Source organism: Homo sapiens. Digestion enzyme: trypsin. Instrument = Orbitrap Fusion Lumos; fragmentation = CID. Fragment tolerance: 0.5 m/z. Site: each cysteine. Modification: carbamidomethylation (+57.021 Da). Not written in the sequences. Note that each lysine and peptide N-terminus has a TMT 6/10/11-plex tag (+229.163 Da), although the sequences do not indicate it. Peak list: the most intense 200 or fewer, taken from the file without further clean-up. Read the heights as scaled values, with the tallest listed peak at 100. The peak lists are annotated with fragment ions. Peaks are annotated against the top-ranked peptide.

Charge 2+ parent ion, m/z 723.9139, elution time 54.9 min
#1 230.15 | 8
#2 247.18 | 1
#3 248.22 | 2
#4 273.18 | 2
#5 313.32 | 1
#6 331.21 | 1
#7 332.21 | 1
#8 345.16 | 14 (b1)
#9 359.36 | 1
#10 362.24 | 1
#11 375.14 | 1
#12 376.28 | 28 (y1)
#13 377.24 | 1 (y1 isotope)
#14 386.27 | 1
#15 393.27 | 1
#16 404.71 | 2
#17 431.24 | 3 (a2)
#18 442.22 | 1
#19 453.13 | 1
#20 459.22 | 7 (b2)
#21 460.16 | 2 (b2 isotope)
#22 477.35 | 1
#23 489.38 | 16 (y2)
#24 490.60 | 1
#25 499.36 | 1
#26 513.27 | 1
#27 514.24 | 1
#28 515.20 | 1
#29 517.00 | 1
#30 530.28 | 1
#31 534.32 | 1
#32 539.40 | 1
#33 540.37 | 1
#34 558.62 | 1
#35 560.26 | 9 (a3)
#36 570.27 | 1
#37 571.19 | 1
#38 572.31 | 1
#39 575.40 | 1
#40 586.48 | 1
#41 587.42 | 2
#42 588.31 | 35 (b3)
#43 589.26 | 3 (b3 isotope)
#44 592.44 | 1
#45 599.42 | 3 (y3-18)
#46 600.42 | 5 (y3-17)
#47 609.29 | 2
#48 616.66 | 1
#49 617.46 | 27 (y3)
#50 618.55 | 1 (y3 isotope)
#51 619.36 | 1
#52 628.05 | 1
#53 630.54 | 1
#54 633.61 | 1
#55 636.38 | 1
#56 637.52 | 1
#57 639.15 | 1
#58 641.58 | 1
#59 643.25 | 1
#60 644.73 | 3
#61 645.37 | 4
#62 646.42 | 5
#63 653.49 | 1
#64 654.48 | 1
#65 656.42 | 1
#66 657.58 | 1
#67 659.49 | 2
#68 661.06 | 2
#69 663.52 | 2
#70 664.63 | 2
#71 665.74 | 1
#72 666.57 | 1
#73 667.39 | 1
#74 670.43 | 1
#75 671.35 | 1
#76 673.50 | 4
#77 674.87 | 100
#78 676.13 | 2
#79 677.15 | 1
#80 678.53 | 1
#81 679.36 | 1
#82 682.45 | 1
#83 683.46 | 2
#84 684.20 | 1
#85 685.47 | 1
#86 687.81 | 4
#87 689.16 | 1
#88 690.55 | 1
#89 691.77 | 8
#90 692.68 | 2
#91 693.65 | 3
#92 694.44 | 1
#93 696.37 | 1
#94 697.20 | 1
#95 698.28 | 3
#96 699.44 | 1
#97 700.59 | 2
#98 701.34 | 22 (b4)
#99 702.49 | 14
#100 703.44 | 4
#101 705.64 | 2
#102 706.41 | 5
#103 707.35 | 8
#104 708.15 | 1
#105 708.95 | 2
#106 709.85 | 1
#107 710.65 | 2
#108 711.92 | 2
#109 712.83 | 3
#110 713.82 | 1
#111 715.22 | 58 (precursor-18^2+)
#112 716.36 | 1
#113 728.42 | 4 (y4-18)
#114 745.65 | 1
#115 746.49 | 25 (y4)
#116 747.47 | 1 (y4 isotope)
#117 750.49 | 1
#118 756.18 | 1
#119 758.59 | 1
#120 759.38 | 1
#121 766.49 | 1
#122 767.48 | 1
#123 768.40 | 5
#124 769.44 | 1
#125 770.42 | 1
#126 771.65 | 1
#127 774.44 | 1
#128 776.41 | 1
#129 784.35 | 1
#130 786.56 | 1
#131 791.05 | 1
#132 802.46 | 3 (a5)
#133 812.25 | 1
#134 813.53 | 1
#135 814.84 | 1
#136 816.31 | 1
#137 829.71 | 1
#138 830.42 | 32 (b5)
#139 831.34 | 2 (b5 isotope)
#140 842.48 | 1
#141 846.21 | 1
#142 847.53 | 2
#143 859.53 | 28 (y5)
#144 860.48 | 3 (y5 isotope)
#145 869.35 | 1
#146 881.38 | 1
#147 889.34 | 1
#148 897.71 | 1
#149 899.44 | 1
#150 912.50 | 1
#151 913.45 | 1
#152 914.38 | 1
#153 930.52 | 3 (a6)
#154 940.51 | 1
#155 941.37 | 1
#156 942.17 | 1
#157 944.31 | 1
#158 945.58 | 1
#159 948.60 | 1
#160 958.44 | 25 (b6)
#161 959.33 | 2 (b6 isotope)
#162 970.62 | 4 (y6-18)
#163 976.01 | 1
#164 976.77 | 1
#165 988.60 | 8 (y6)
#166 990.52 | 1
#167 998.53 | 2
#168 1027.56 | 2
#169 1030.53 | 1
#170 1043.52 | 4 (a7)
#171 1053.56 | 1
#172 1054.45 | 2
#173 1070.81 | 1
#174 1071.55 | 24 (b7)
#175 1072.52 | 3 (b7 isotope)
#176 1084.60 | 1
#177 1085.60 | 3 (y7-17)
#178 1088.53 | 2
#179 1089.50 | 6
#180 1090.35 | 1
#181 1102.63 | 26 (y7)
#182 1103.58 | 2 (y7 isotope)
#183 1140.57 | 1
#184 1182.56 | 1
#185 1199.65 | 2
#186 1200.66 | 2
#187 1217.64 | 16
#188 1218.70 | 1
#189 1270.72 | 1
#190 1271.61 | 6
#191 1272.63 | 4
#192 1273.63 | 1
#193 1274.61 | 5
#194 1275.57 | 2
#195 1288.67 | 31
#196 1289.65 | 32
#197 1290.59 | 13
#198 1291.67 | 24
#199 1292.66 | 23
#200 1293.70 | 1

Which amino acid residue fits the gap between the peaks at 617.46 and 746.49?
The residue matching the gap of 129.03 is glutamate (E), residue mass 129.04.

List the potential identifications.
DNEIEQLK, probability 0.99

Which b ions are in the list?
b1, b2, b3, b4, b5, b6 and b7.

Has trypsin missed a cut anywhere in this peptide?
Missed sites: 0.